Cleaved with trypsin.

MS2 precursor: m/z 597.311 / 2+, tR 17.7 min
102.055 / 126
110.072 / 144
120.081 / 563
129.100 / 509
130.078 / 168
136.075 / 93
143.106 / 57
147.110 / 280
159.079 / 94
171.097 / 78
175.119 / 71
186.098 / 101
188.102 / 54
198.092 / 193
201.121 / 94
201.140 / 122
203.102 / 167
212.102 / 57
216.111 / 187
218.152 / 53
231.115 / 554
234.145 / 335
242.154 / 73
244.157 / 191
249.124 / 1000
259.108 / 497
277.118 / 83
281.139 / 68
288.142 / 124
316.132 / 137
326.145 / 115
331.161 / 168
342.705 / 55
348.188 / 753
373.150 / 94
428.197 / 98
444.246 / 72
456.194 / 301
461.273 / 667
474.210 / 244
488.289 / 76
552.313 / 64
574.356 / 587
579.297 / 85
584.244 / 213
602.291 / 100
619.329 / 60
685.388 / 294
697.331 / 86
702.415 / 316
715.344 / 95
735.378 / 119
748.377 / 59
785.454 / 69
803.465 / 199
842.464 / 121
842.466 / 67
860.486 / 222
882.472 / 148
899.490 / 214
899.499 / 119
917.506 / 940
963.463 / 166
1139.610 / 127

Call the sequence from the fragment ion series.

The precursor at m/z 597.311 with charge 2+ has a neutral mass of 1192.607 Da.

y ions, from the C-terminus, starting at water plus a proton (19.018):
y2 234.145: +215.127 = tentatively K + S, order unknown
y3 348.188: +114.043 = N
y4 461.273: +113.085 = L/I
y5 574.356: +113.083 = L/I
y6 702.415: +128.059 = Q
y7 803.465: +101.050 = T
y8 860.486: +57.021 = G
y9 917.506: +57.020 = G
Mass difference, last y ion to MH+: 276.11 = tentatively E + F, order unknown

Reading, N- to C-terminus: [276.11]GGTQLLN[215.127] (unresolved stretches are given as masses). I and L are not distinguished.

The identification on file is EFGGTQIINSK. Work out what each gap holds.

The gap of 276.11 is EF, calculated 276.111.
The gap of 215.127 is SK, calculated 215.127.
Calculated mass 1192.609 Da; observed 1192.607 Da.

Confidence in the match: 99%
Explained peaks: 234.15: y2, 348.19: y3, 461.27: y4, 574.36: y5, 702.42: y6, 803.47: y7, 860.49: y8, 917.51: y9, 277.12: b2, 331.16: y3-NH3, 444.25: y4-NH3, 685.39: y6-NH3, 342.71: y6-H2O²⁺, 785.45: y7-H2O, 842.47: y8-H2O, 899.50: y9-H2O, 259.11: b2-H2O, 316.13: b3-H2O, 373.15: b4-H2O, 715.34: b7-H2O, 102.06: a1, 249.12: a2, 120.08: imm F